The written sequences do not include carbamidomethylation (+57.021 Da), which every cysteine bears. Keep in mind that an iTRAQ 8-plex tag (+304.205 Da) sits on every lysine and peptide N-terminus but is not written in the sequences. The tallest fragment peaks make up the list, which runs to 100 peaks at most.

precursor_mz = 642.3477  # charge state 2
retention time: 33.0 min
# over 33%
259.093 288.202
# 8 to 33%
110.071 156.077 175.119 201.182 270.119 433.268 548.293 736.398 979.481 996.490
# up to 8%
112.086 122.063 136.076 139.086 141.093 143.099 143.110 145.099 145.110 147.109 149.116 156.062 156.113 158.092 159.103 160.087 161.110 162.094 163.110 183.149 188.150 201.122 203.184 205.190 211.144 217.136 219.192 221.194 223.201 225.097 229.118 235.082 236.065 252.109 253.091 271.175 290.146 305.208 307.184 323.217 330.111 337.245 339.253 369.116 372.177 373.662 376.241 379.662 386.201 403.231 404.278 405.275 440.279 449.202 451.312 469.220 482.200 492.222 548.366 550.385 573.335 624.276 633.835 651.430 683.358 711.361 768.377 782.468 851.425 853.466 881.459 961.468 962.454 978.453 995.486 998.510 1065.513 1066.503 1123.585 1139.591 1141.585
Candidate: QDYGIDIR
Confidence: 0.99
Theoretical neutral mass: 1282.6824 Da
Error: -1.2 ppm
Matched intensity: 44%
Neutral mass: 1282.681 Da
Interpreted peaks: imm R-NH3 at 112.086, imm Y at 136.076, y1-NH3 at 158.092, y1 at 175.119, internal ID-CO at 201.122, internal ID at 229.118, y2-NH3 at 271.175, y2 at 288.202, y3-NH3 at 386.201, y3 at 403.231, a1 at 405.275, b1 at 433.268, internal DYGI at 449.202, b2 at 548.293, y5 at 573.335, prec-NH3++ at 633.835, a3 at 683.358, b3 at 711.361, y6 at 736.398, b4 at 768.377, y7 at 851.425, a5 at 853.466, b5 at 881.459, b6 at 996.490

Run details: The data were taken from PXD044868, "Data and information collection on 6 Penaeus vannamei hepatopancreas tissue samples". The sample comes from Penaeus vannamei. Proteolysis was carried out with trypsin. Run on Q Exactive HF.